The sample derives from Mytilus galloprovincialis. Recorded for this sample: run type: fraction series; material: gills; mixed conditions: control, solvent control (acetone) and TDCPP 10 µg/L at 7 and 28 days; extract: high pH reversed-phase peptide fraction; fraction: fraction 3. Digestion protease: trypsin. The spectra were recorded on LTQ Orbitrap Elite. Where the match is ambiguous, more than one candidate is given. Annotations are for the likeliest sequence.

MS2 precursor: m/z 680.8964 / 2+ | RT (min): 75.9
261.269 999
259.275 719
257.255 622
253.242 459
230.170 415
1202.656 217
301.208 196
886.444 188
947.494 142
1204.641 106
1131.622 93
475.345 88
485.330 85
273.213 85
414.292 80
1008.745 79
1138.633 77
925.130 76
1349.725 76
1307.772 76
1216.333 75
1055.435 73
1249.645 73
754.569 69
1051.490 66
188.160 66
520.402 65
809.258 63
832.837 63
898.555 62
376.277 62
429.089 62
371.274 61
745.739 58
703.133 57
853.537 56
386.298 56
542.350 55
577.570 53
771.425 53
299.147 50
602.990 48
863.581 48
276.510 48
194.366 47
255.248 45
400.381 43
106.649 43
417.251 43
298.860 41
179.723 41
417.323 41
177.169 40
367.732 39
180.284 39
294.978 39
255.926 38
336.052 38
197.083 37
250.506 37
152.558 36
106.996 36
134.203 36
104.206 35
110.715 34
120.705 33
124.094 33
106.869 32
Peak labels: whole tag (230.170), a1 (273.213), b1 (301.208), y1 (376.277), a2 (386.298), b2 (414.292), y2 (475.345), b3 (485.330), b4 (542.350), b6 (771.425), b7 (886.444), y7 (947.494)
Best hit: (tmt)-ALAGNDDVK(tmt)
How sure: almost certain, 99%
Runners-up: -
Modifications: a TMT 6/10/11-plex tag on the N-terminus and a TMT 6/10/11-plex tag on K9; Matched intensity: 21%; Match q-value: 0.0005; From protein: Armadillo repeat-containing protein 6 (MGAL_10B009635, A0A8B6HU75); Residues: 317-325; Measured neutral mass: 1359.778 Da